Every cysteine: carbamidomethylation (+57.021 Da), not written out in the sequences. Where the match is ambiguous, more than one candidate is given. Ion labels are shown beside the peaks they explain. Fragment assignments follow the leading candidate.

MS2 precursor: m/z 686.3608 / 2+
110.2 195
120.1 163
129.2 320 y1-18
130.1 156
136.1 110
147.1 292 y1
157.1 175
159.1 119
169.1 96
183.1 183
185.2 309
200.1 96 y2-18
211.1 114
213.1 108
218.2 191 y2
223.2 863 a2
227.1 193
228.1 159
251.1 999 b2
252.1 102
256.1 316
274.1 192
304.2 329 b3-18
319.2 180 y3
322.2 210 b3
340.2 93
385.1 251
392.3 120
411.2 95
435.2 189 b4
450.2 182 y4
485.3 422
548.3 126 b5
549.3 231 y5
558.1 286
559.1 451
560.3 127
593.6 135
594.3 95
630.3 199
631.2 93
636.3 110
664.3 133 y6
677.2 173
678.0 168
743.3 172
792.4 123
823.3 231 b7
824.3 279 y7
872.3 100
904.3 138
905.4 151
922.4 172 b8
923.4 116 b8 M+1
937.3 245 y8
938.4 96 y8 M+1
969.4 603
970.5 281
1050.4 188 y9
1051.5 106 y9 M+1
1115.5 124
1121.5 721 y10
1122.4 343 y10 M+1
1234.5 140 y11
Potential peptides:
1. HLALLCDVMTAK - 0.99
Monoisotopic mass: 1370.7050 Da
Precursor mass error: +1.5 ppm
Bonds covered: 11 of 11
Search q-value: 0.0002
Stretches of unproven order: none

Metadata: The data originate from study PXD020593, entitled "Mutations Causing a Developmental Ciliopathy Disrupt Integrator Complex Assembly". Species listed for the study: Drosophila melanogaster and Homo sapiens. The enzyme used for digestion was trypsin. Spectra were acquired on Orbitrap Fusion. Fragment masses are of low resolution, good to about 0.5 m/z.